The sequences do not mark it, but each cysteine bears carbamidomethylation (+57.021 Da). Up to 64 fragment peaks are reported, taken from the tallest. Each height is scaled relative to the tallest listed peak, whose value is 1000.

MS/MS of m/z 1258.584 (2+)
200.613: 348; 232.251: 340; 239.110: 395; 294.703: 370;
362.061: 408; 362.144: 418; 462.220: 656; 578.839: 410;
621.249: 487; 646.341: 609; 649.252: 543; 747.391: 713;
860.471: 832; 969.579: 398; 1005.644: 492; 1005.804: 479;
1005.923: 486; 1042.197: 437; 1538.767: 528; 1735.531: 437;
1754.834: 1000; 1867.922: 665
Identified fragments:
y4: 462.220
y6: 646.341
y7: 747.391
y8: 860.471
y14: 1538.767
y16: 1754.834
y17: 1867.922
b6: 649.252
Peptide call: EASDM[+15.9949]VLTDDDFSTILTAIEEGK
Assignment confidence: 0.90
Calculated monoisotopic mass: 2515.1523 Da
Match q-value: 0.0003
Protein: Calcium-transporting ATPase 1 (PMR1, P13586)
Position in protein: 707-729
Observed mass: 2515.153 Da
Order not shown by the fragments: E1-V6, T8-D9, D10-I15, A18-I19, E20-K23

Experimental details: Taxon: Saccharomyces cerevisiae. Conditions of this sample: material: affinity pull-down eluate. Enzyme: trypsin. The experiment used Orbitrap Fusion Lumos as its mass spectrometer. Where isotope peaks gave a fragment's charge, it was converted to its singly charged m/z.